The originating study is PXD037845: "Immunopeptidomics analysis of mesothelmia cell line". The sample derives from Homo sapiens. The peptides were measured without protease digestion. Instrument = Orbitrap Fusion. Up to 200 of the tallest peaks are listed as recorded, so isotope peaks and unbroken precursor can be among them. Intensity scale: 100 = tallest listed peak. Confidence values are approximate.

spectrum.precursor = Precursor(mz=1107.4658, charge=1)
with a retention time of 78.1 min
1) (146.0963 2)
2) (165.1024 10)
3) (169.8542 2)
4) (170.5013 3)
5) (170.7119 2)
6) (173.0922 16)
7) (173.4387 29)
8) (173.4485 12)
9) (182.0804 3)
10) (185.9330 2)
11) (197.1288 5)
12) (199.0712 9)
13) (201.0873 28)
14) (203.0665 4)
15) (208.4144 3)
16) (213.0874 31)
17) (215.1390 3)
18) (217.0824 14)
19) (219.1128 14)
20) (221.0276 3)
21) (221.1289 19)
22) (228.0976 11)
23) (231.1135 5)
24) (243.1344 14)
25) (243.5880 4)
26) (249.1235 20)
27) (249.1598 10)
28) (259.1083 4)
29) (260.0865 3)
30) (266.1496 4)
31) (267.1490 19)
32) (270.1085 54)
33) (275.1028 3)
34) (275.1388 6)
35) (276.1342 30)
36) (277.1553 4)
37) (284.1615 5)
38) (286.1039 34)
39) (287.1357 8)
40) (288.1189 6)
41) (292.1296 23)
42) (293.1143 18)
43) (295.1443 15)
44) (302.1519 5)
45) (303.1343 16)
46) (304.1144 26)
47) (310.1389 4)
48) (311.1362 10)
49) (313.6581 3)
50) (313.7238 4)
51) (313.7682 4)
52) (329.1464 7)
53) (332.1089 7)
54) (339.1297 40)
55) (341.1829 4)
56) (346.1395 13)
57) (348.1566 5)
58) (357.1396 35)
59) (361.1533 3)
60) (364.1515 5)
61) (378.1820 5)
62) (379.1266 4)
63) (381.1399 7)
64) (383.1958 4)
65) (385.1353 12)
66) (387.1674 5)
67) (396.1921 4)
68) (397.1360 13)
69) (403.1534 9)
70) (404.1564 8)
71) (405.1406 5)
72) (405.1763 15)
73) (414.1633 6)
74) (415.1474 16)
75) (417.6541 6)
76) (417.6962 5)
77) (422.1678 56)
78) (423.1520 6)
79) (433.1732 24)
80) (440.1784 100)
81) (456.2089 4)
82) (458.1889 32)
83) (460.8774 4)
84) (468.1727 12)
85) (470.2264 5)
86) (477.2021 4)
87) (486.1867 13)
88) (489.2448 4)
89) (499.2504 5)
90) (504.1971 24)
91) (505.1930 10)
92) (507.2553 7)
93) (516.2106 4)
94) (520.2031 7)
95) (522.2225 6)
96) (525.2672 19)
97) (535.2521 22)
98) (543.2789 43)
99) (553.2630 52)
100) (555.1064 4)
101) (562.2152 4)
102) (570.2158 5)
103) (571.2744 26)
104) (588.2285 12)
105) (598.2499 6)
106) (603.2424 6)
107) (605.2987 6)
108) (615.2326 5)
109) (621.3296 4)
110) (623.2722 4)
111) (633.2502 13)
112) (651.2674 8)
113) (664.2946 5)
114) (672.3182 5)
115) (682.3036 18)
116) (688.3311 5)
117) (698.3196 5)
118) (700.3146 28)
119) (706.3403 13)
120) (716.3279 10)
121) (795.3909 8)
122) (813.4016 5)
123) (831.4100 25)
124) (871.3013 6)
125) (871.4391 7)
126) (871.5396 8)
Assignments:
a2: 173.0922
y1: 182.0804
b2: 201.0873
b3: 288.1189
y2-H2O: 292.1296
y2: 310.1389
b4-H2O: 385.1353
b4: 403.1534
b5-H2O: 486.1867
b5: 504.1971
a6: 623.2722
b6-H2O: 633.2502
b6: 651.2674
Possible sequences:
1) AESDTFFQY, 0.90
Error: +2.6 ppm
Organism: Homo sapiens